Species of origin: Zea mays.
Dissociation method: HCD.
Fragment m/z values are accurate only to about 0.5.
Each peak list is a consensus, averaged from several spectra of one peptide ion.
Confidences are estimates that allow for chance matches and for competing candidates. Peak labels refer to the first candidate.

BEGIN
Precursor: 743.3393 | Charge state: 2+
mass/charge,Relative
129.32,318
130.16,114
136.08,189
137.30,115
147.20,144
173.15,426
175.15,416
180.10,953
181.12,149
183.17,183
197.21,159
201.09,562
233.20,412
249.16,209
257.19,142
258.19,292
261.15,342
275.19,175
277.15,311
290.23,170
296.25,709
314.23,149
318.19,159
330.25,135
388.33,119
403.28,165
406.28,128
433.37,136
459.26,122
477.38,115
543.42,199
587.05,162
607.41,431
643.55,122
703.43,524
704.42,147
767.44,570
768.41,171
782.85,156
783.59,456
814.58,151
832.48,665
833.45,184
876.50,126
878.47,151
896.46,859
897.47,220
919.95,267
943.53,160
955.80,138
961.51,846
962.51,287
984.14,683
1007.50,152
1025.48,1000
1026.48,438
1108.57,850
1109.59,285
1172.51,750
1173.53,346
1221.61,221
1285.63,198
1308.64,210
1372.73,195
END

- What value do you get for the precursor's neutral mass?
  That works out to 1484.664 Da: (m/z − 1.00728) × 2.

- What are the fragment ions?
  - 175.15: y1
- 290.23: y2
- 403.28: y3
- 607.41: y5
- 767.44: y6
- 896.46: y7
- 1025.48: y8
- 1172.51: y9
- 587.05: y9++
- 1285.63: y10
- 643.55: y10++
- 1372.73: y11
- 201.09: b2
- 314.23: b3
- 878.47: y7-H2O
- 1007.50: y8-H2O
- 183.17: b2-H2O
- 296.25: b3-H2O
- 173.15: a2
- 433.37: a4
- 768.41: y6 iso1
- 897.47: y7 iso1
- 1026.48: y8 iso1
- 1173.53: y9 iso1

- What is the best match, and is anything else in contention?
  ISLFEEC[Carbamidomethyl]GM[Oxidation]LDR 99%

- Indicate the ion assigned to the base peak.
  The signal at m/z 1025.48 corresponds to y8, namely the last 8 residues (EECGMLDR), charge 1+.

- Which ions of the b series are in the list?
  b2 and b3.